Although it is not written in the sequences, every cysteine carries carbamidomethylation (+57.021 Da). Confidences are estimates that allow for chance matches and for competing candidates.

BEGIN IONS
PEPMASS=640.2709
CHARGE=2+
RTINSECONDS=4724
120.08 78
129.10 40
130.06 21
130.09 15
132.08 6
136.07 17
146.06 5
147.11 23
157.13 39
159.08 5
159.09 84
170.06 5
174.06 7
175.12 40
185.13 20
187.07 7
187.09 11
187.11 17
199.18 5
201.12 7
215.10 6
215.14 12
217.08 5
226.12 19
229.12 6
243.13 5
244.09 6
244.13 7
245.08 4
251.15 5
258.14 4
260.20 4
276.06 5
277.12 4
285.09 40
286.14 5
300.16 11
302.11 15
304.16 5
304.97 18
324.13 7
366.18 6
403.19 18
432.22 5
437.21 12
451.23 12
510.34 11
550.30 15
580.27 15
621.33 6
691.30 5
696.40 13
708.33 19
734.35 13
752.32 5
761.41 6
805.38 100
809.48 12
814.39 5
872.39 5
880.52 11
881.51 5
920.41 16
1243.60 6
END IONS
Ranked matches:
1. [+42.0106]-MWDPQEFER - 0.99
Modified residues: acetylation on the N-terminus | Molecular formula: C57H78N14O18S | Calculated mass: 1278.5339 Da | Precursor error: -5.2 ppm | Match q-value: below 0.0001 | Protein match: Active breakpoint cluster region-related protein (Abr, A0A571BG95) | Position in protein: 1-9 | Species: Mus musculus | Stretches of unproven order: none
What each peak is: 805.38 [y6]; 159.09 [Imm-W]; 120.08 [Imm-F]; 175.12 [y1]; 226.12 [internal PQ]; 708.33 [y5]; 403.19 [y6^2+]; 920.41 [y7]; 302.11 [internal WD]; 580.27 [y4]; 451.23 [y3]; 174.06 [b1]; 304.16 [y2]; 691.30 [y5-17]; 146.06 [a1]; 277.12 [internal EF]

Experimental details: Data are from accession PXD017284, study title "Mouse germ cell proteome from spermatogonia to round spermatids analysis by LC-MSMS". Sample origin: Mus musculus. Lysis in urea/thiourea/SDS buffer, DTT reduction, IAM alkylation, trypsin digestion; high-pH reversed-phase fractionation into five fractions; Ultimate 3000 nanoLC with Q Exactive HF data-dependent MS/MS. Conditions of this sample: material: male germ cells; fraction: fraction 1. Cleavage enzyme: trypsin. Acquired on Q Exactive HF with HCD.